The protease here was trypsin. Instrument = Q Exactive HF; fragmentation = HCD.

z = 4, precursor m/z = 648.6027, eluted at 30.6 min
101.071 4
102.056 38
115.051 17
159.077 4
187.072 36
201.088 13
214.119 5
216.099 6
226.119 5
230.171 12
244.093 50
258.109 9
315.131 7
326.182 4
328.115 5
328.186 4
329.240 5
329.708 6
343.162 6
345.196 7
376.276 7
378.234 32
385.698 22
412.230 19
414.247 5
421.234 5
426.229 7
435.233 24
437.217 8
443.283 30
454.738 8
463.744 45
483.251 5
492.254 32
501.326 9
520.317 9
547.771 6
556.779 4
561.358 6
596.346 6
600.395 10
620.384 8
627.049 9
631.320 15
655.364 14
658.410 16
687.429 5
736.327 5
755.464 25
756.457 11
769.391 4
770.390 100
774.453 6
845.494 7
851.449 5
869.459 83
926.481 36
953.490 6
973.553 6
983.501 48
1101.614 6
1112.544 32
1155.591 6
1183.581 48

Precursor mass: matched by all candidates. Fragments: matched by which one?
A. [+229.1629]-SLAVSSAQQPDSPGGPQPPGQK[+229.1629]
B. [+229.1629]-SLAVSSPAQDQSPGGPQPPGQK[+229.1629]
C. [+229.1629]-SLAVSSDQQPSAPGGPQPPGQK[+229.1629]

A

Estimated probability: 0.99
Interpreted peaks: 376.276 y1 | 561.358 y3 | 658.410 y4 | 329.708 y4++ | 755.464 y5 | 378.234 y5++ | 596.346 y10++ | 501.326 b3 | 600.395 b4 | 687.429 b5 | 774.453 b6 | 845.494 b7 | 973.553 b8 | 1101.614 b9 | 756.457 b6-H2O | 101.071 Imm-Q | 230.171 tag ion